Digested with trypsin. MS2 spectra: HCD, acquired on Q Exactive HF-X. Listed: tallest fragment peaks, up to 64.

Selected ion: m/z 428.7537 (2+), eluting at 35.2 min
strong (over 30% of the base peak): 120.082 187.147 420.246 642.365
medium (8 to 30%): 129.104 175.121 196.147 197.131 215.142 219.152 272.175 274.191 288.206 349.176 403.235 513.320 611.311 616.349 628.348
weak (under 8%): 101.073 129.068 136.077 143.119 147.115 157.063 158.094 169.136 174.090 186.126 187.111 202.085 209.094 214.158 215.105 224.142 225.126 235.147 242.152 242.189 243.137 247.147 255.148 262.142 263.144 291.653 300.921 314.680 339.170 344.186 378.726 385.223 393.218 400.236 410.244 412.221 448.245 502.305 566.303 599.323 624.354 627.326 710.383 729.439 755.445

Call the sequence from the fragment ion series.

The precursor ion at m/z 428.7537 carries charge 2+, so its neutral mass is 855.493 Da.

The y-ion series, read from the C-terminus, with a start of 19.018 (water plus a proton):
y1 175.121: +156.103 = R
y2 272.175: +97.054 = P
y3 400.236: +128.061 = Q
y4 513.320: +113.084 = L/I
y5 642.365: +129.045 = E
y6 755.445: +113.080 = L/I
Whole peptide (MH+) minus the last y ion: 101.06 = T

The b ladder begins at 1.007 (a proton) and is read from the N-terminus:
b2 215.142: +214.135 = possibly L/I + T (order not shown)
b3 344.186: +129.044 = E

The matching sequence is TLEIQPR, which has a calculated mass of 855.481 Da. Telling L from I takes more than these masses.

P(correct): 99%
Annotation:
101.073  imm(Q)
158.094  y1-17
175.121  y1
187.147  a2
197.131  b2-18
215.142  b2
225.126  internal LE-18
243.137  internal LE
255.148  y2-17
272.175  y2
344.186  b3
400.236  y3
513.320  y4
624.354  y5-18
642.365  y5
755.445  y6
Probably co-isolated: QLNVEVR, 2+, precursor 429.25. Ions: b2 242.152, y2 274.191, y3 403.235, y4 502.305, y5 616.349, y6 729.439